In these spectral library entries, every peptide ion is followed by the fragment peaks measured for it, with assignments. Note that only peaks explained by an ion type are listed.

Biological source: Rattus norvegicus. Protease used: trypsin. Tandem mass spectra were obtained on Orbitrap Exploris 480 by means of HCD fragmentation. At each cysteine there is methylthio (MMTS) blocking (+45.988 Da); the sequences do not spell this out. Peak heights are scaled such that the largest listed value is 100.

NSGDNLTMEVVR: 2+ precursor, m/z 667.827
174.087 29.1 = a2+; 175.119 26.5 = y1+; 184.072 7.8 = b2-H2O+; 201.124 13.8 = int EV-CO; 202.082 37.0 = b2+; 229.118 9.7 = int EV; 274.187 8.4 = y2+; 328.186 5.1 = int EVV;
357.105 5.9 = b4-NH3+; 373.255 10.8 = y3+; 374.129 10.8 = b4+; 471.144 8.4 = b5-NH3+; 502.299 18.8 = y4+; 558.766 4.7 = y10-NH3++; 584.230 7.0 = b6-NH3+; 601.252 5.4 = b6+;
602.285 6.2 = y11-NH3++; 610.795 5.6 = y11++; 633.341 38.2 = y5+; 658.815 5.7 = precursor-H2O++; 734.386 100.0 = y6+; 847.470 30.6 = y7+; 961.516 24.9 = y8+; 1076.539 17.9 = y9+;
1116.543 4.7 = y10-NH3+; 1133.561 52.1 = y10+; 1220.580 5.4 = y11+
ID confidence: 0.99

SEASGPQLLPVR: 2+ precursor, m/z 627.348
131.081 3.1 = int AS-CO; 159.076 7.1 = int AS; 175.119 13.6 = y1+; 189.087 46.9 = a2+; 201.088 2.5 = int EA; 217.082 100.0 = b2+; 226.118 9.1 = int PQ; 270.108 7.2 = b3-H2O+;
274.189 2.6 = y2+; 283.140 3.3 = int GPQ; 288.119 33.5 = b3+; 339.206 3.3 = int PQL; 354.216 4.1 = y3-NH3+; 357.141 5.2 = b4-H2O+; 370.172 4.3 = int SGPQ; 371.240 97.7 = y3+;
375.153 5.1 = b4+; 403.252 7.5 = y7-NH3++; 411.763 46.6 = y7++; 414.163 6.7 = b5-H2O+; 432.173 3.7 = b5+; 440.274 13.6 = y8++; 483.792 5.8 = y9++; 484.325 47.9 = y4+;
510.304 10.5 = y10-H2O++; 519.309 4.7 = y10++; 597.410 31.8 = y5+; 618.340 2.8 = precursor-H2O++; 639.274 3.7 = b7-H2O+; 725.471 10.9 = y6+; 752.356 3.3 = b8-H2O+; 770.373 5.0 = b8+;
822.519 68.5 = y7+; 865.446 3.2 = b9-H2O+; 879.540 71.4 = y8+; 948.563 3.5 = y9-H2O+; 949.553 3.6 = y9-NH3+; 966.572 73.6 = y9+; 1037.609 53.6 = y10+
ID confidence: 0.99